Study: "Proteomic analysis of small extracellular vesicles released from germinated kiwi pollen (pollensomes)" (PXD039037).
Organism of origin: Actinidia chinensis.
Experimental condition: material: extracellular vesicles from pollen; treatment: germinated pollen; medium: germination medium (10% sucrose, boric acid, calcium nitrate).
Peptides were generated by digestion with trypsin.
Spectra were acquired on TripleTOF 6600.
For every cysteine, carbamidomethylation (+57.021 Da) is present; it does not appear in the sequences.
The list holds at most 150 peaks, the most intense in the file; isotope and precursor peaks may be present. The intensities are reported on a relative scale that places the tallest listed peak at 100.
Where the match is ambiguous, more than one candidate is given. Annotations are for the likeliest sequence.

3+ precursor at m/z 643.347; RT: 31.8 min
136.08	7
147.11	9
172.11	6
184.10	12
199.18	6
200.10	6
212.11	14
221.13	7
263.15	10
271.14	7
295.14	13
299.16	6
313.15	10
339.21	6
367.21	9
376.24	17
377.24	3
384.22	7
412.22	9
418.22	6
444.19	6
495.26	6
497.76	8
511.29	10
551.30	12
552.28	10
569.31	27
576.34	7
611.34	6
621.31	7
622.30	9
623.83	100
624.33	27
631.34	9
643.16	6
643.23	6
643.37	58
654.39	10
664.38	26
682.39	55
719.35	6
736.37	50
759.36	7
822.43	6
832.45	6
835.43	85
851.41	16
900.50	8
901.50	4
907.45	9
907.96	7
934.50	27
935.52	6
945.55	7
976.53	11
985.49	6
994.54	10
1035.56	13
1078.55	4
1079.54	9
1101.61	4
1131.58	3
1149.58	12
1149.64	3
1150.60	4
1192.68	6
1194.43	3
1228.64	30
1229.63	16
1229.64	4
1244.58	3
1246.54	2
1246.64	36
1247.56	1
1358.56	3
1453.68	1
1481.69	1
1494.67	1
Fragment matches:
ion	m/z
y1	147.11
a2	172.11
b2	200.10
b3	271.14
internal PNT-H2O	295.14
internal PNT	313.15
internal AGIP	339.21
b4	384.22
internal PNTV	412.22
y7++	418.22
b6-NH3	495.26
internal PNTVV	511.29
b7-H2O	551.30
b7-NH3	552.28
b7	569.31
y5	576.34
y11++	623.83
y11++ isotope	624.33
a8	654.39
b8-H2O	664.38
b8	682.39
y6-NH3	719.35
y6	736.37
y7	835.43
y18++	900.50
y8	934.50
b11-H2O	976.53
b11	994.54
y9	1035.56
y10-H2O	1131.58
y10	1149.58
b13	1192.68
y11-H2O	1228.64
y11-NH3	1229.63
y11-H2O isotope	1229.64
y11	1246.64
Best candidate: QAALGAGIPNTVVCTTINK [0.99]
Calculated monoisotopic mass: 1927.0197 Da; Matched intensity: 68%; Measured neutral mass: 1927.019 Da